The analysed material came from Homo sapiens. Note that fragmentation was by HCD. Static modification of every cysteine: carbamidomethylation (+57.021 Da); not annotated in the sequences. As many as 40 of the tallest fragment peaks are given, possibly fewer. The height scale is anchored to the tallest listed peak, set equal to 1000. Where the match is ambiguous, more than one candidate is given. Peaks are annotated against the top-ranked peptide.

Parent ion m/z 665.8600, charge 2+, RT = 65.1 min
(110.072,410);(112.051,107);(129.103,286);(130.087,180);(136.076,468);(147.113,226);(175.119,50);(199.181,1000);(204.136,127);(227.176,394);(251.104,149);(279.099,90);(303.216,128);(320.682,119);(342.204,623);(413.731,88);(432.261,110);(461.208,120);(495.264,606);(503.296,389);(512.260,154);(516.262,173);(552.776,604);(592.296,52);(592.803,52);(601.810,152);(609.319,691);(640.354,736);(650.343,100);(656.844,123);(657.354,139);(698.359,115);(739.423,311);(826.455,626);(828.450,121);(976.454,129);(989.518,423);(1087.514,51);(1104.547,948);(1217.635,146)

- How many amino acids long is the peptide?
  It has 11 residues.

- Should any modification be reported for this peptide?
  No, none to report.

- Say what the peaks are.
  147.113 → y1
303.216 → y2
432.261 → y3
503.296 → y4
640.354 → y5
320.682 → y5++
739.423 → y6
826.455 → y7
413.731 → y7++
989.518 → y8
495.264 → y8++
1104.547 → y9
552.776 → y9++
1217.635 → y10
609.319 → y10++
227.176 → b2
342.204 → b3
592.296 → b5
592.803 → b10++
129.103 → y1-H2O
130.087 → y1-NH3
1087.514 → y9-NH3
199.181 → a2
657.354 → precursor-NH3++
251.104 → internal-YS
279.099 → internal-DY
110.072 → Imm-H
136.076 → Imm-Y

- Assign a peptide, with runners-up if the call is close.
  ILDYSVHAERK
Conf.: 99%
Alternative assignments: none

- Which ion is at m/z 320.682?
  The peak at m/z 320.682 comes from y5++, that is, the last 5 residues (HAERK), charge 2+.

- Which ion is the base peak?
  The peak at m/z 199.181 belongs to a2, i.e. the first 2 residues (IL), charge 1+, minus CO.